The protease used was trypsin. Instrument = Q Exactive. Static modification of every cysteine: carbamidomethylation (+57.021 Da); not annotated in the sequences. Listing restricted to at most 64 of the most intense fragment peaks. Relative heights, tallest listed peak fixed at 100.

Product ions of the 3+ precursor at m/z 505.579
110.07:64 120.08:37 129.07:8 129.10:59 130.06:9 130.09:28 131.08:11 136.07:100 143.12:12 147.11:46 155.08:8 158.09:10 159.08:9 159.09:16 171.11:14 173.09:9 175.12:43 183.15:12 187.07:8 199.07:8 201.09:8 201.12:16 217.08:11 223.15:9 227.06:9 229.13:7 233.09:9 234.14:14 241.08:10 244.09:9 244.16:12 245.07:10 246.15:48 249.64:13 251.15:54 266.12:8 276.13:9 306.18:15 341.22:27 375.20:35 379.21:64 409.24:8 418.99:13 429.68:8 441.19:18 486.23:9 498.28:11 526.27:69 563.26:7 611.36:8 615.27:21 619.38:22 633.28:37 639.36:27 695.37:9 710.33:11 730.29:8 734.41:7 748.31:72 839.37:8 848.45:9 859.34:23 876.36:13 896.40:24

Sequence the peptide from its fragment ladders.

Precursor at m/z 505.579 and 3+, hence neutral mass 1513.715 Da.

y series (read from the C-terminus; start 19.018, water plus a proton):
y1 175.12: +156.10 = R
y2 246.15: +71.03 = A
y3 375.20: +129.05 = E
y5 633.28: +258.08 = a mass that would fit E + E
y6 748.31: +115.03 = D
y7 876.36: +128.05 = Q
Mass difference, last y ion to MH+: 638.36 = a gap (residues unknown)

b ions: N-terminus first, starting mass one proton (1.007):
b2 251.15: +250.14 = a gap that could be H + L/I
b3 379.21: +128.06 = Q
b4 526.27: +147.06 = F
b5 639.36: +113.09 = L/I

So far the sequence reads [gap 250.14]QFLQD[gap 258.08]EAR, with masses in place of the unread parts. I and L are not distinguished.

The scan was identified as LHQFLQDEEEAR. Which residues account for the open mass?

The gap of 250.14 is LH, calculated 250.143.
The gap of 258.08 is EE, calculated 258.085.
Whole peptide: calculated 1513.716 Da, measured 1513.715.

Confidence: 99%
Assigned peaks: y6 (748.31), b4 (526.27), H immonium (110.07), b3 (379.21), b2 (251.15), y2 (246.15), y1 (175.12), y5 (633.28), F immonium (120.08), y3 (375.20), b5 (639.36), y7-NH3 (859.34), y5-H2O (615.27), y7 (876.36), a4 (498.28), internal DE-CO (217.08), y1-NH3 (158.09), internal DE (245.07), internal DE-H2O (227.06), y4-H2O (486.23), internal QD (244.09), a2 (223.15), internal EA-CO (173.09), internal QF (276.13), internal EA (201.09), y7-H2O²⁺ (429.68), a5 (611.36), y6-H2O (730.29), internal HQ (266.12), y2-NH3 (229.13)